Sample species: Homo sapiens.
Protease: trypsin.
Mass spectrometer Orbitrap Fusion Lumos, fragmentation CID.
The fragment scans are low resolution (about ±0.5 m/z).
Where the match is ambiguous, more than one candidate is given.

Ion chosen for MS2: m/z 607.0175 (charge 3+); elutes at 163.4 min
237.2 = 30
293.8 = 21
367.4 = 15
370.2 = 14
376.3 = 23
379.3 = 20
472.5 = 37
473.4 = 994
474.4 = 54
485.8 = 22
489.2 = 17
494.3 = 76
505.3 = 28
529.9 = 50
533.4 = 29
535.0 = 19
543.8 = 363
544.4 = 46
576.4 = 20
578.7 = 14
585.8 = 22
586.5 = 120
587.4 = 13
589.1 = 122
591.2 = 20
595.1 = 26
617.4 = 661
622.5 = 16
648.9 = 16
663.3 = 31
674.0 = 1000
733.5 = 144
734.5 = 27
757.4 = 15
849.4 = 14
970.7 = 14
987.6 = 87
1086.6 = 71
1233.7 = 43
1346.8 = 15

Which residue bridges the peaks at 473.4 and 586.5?
The observed gap, 113.1, agrees with the residue mass of leucine or isoleucine (L/I), 113.1.

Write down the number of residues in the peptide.
It contains 12 residues.

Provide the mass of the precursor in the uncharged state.
Result 1818.031 Da; calc: (m/z − 1.00728) × 3.

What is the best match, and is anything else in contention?
(+229.16)-VNNSIDDVFLPK(+229.16) (0.99)

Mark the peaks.
y2^2 237.2
y3^2 293.8
y1 376.3
b5^2 379.3
y2 473.4
b7^2 494.3
b8^2 543.8
y3 586.5
y3 13C 587.4
b9^2 617.4
b10^2 674.0
y4 733.5
y4 13C 734.5
b7 987.6
b8 1086.6
b9 1233.7
b10 1346.8

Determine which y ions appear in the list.
y1, y2, y3 and y4.

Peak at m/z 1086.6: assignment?
Ion b8 is the peak at m/z 1086.6: the first 8 residues (VNNSIDDV), charge 1+.

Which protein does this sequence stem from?
Isoform 2 of Protein FAM193A (FAM193A, P78312-2), residues 1162 to 1173 (shared; other genes: 2).